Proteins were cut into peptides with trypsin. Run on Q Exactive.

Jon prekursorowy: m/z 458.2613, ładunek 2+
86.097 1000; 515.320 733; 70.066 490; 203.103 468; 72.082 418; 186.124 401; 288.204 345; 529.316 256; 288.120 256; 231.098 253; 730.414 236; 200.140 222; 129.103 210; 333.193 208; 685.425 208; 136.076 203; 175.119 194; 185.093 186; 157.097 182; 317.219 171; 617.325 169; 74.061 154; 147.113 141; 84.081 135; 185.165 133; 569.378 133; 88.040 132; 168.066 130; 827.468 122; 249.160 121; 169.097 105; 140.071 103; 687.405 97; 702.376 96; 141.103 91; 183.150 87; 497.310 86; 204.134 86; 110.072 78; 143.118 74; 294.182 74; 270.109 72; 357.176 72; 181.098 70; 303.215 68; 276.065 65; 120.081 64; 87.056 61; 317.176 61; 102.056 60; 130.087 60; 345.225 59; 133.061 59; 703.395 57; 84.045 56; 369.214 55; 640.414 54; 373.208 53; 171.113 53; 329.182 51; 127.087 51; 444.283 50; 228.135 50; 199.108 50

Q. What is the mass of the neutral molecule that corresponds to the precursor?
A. Applying (m/z − 1.00728) × 2 yields 914.508 Da.

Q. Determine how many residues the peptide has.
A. Residue count: 9.

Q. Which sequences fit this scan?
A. TEGIPTLGK - confident, 99%

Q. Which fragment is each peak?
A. 147.113 y1, 204.134 y2, 317.219 y3, 515.320 y5, 685.425 y7, 231.098 b2, 288.120 b3, 129.103 y1-H2O, 130.087 y1-NH3, 186.124 y2-H2O, 497.310 y5-H2O, 249.160 y5-H2O++, 270.109 b3-H2O, 74.061 a1, 203.103 a2, 143.118 int(GI-CO), 171.113 int(GI), 181.098 int(PT-H2O), 199.108 int(PT), 369.214 int(GIPT), 70.066 imm. P, 84.045 imm. E-H2O, 84.081 imm. K-NH3, 86.097 imm. L/I, 102.056 imm. E